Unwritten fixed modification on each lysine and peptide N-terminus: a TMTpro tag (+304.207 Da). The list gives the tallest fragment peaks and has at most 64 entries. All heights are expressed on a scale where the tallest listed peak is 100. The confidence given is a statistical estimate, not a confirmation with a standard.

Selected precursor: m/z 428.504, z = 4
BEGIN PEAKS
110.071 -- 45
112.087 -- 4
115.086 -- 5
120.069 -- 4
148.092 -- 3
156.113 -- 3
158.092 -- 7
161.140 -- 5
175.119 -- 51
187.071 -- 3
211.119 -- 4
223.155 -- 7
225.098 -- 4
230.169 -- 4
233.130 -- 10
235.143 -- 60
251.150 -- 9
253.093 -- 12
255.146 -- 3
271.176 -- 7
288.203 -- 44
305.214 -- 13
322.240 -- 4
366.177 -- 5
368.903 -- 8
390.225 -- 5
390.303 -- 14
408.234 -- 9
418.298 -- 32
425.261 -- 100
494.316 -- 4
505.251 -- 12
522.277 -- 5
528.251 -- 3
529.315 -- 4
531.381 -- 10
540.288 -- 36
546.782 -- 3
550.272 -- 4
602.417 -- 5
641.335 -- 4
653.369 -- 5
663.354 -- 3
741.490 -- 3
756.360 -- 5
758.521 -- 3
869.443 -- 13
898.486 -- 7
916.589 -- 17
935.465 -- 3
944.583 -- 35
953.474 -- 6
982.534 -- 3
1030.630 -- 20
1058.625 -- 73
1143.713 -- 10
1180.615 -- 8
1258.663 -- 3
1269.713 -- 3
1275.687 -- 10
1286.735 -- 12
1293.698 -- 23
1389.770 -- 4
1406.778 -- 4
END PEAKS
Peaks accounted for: 425.261 y3; 1058.625 b7; 175.119 y1; 110.071 imm H; 288.203 y2; 540.288 y4; 944.583 b6; 418.298 b1; 1293.698 y11; 1030.630 a7; 916.589 a6; 390.303 a1; 305.214 tag ion; 253.093 int. DH; 1286.735 b9; 531.381 b2; 1275.687 y11-H2O; 408.234 y3-NH3; 251.150 int. HL; 1180.615 y10; 158.092 y1-NH3; 271.176 y2-NH3; 223.155 int. HL-CO; 953.474 y8; 602.417 b3; 653.369 y5; 522.277 y4-H2O; 366.177 int. LDH; 1406.778 b10-NH3; 112.087 imm R-NH3; 225.098 int. DH-CO; 758.521 b4; 546.782 y9-NH3^2; 935.465 y8-H2O; 741.490 b4-NH3; 187.071 int. GE; 1269.713 b9-NH3
Best hit: ILARGENLDHLR - confident
Mods: only the fixed ones | Formula: C68[13C]7H128N22[15N]2O21 | Calculated monoisotopic mass: 1709.9861 Da | Explained intensity: 77% | Bonds covered: 10 of 11 | Protein's organism: Mus musculus | Measured neutral mass: 1709.987 Da | Stretches of unproven order: G5-E6

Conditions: This sample is of Mus musculus origin. Recorded for this sample: strain: C57BL/6J; genotype: wild type; mixed in run: ages 6, 15, 24 and 30 months. Enzymatic digestion was performed using trypsin. Instrument | Orbitrap Fusion Lumos.